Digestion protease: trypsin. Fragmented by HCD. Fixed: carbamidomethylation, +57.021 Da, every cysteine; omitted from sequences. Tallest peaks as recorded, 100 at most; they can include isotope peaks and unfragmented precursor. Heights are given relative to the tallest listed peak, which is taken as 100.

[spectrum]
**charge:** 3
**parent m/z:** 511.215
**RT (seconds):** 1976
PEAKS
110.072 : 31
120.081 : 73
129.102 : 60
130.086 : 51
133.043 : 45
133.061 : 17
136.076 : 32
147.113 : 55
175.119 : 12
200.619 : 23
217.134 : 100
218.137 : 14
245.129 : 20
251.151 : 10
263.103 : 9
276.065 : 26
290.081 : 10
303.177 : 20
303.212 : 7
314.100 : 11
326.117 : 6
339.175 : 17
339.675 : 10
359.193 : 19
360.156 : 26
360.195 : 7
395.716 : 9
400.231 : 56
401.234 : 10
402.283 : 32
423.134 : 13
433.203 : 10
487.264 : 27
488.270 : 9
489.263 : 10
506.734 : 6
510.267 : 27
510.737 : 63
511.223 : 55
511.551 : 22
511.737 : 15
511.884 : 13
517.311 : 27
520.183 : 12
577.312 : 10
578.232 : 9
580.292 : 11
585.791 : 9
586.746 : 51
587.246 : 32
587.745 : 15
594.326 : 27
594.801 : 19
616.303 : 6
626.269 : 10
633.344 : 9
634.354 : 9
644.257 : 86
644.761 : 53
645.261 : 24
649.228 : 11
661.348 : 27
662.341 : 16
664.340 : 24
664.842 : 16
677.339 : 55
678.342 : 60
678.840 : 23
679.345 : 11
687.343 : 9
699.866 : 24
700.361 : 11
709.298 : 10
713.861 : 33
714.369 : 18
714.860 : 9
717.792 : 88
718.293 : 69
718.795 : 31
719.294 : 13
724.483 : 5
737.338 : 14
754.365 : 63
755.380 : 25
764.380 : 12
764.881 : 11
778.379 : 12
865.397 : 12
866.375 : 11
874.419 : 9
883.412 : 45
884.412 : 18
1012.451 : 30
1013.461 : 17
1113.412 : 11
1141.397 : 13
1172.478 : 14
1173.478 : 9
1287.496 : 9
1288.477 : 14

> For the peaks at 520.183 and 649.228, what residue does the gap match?
The observed gap, 129.045, agrees with the residue mass of glutamate (E), 129.043.

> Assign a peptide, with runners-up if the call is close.
1. PFDCEECGRSFK (prob. 99%)

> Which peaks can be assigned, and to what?
a2 at 217.134; y11(2+) at 717.792; y10(2+) at 644.257; immonium F at 120.081; y11(2+) iso1 at 718.293; y6 at 754.365; y1-H2O at 129.102; y1 at 147.113; y10(2+) iso1 at 644.761; y9(2+) at 586.746; y1-NH3 at 130.086; immonium C(cam) at 133.043; y7 at 883.412; y9(2+) iso1 at 587.246; y11(2+) iso2 at 718.795; y8 at 1012.451; y5 at 594.326; b3 at 360.156; internal DC at 276.065; y10(2+) iso2 at 645.261; b2 at 245.129; y7 iso1 at 884.412; y8 iso1 at 1013.461; y9(2+) iso2 at 587.745; y9 at 1172.478; y6-NH3 at 737.338; a2 iso1 at 218.137; internal FDC at 423.134; y11(2+) iso3 at 719.294; y7-H2O at 865.397; b4 at 520.183; b5 at 649.228; y7-NH3 at 866.375; y5-NH3 at 577.312; y7-H2O(2+) at 433.203; internal CE at 290.081; internal FD at 263.103; y10 at 1287.496; y9-NH3(2+) at 578.232; y9 iso1 at 1173.478; y8(2+) at 506.734

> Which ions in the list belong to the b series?
b2, b3, b4 and b5.

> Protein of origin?
Zinc finger protein 275 (ZNF275, Q9NSD4), residues 208 to 219.

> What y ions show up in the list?
y1, y5, y6, y7, y8, y9, y10 and y11.

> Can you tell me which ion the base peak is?
m/z 217.134: a2, the first 2 residues (PF), charge 1+, minus CO.